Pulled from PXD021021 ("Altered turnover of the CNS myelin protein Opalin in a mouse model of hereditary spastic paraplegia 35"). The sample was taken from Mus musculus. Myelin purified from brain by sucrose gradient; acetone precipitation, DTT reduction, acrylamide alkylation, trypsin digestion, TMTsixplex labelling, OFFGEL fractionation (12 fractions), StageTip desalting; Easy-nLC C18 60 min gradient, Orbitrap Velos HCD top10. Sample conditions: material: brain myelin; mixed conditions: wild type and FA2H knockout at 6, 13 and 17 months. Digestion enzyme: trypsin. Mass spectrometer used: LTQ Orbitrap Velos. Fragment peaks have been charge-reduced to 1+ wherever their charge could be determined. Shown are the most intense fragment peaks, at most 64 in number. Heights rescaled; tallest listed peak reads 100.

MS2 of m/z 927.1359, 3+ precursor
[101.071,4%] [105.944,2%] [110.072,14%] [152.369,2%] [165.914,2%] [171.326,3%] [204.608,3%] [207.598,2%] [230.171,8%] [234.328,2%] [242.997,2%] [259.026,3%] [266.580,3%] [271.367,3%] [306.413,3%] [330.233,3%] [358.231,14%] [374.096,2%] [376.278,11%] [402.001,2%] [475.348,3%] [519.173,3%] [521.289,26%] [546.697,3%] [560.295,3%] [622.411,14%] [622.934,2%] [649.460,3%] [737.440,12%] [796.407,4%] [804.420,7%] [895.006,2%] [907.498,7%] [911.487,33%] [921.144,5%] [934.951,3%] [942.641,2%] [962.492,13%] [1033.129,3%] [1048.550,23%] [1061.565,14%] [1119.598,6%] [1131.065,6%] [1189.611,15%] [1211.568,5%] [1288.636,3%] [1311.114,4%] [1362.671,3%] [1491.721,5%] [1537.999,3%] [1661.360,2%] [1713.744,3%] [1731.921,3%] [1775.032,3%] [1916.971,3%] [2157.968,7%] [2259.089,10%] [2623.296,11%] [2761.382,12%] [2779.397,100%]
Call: (tmt)-QYPWGTVQVENEAHC(pam)DFVK(tmt)
How sure: 99%
Modifications: a TMT 6/10/11-plex tag on the N-terminus, propionamide on C15 and a TMT 6/10/11-plex tag on K19; Molecular formula: C120[13C]8H189N29[15N]2O36S; Precursor mass error: +0.6 ppm; Explained intensity: 76%; Bonds covered: 15 of 18; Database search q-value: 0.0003; Protein match: Septin-6 (Septin6, Q9R1T4); Location: 255-273; Protein's organism: Mus musculus; Neutral mass: 2778.386 Da; Stretches of unproven order: P3-W4, G5-T6, N11-E12
Matched peaks: 101.07 Imm-Q, 110.07 Imm-H, 230.17 whole tag, 330.23 a1, 358.23 b1, 376.28 y1, 475.35 y2, 521.29 b2, 560.30 y7^2, 622.41 y3, 737.44 y4, 804.42 b4, 911.49 y5, 921.14 precursor-H2O^3, 934.95 b14^2, 962.49 b6, 1048.55 y6, 1061.57 b7, 1119.60 y7, 1189.61 b8, 1211.57 y18^2, 1362.67 y9, 1491.72 y10, 2157.97 b16, 2259.09 y17, 2779.40 precursor